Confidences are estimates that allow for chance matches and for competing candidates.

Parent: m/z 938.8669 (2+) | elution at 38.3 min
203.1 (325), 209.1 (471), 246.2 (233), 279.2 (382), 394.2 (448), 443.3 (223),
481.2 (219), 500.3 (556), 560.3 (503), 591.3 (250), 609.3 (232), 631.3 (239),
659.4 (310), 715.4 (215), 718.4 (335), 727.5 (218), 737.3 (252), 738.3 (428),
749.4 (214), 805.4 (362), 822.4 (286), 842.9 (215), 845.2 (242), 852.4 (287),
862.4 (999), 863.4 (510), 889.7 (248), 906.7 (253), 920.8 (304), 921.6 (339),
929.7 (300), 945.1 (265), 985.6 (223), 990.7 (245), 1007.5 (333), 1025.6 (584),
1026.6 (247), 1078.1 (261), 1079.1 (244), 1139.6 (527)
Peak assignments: [(279.2, "b2"), (394.2, "b3"), (443.3, "y4"), (481.2, "b4"), (500.3, "y5"), (591.3, "b5-H2O"), (609.3, "b5"), (631.3, "y6"), (718.4, "y7"), (738.3, "b6"), (805.4, "y8"), (852.4, "b7"), (862.4, "y9"), (863.4, "y9 13C"), (929.7, "precursor-H2O^2"), (1025.6, "y10"), (1026.6, "y10 13C"), (1139.6, "y11")]
Rank 1: M(+15.99)MDSQENYGSSMGGPNR (confidence 70%); else MM(+15.99)DSQENYGSSMGGPNR (confidence 30%)
Protein match: Nuclear receptor coactivator 3 (NCOA3, Q9Y6Q9) | Residues: 891-907

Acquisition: Digestion of the proteins employed trypsin. For these measurements the instrument was Orbitrap Fusion and fragmentation was done by HCD. Fragment tolerance: 0.5 m/z.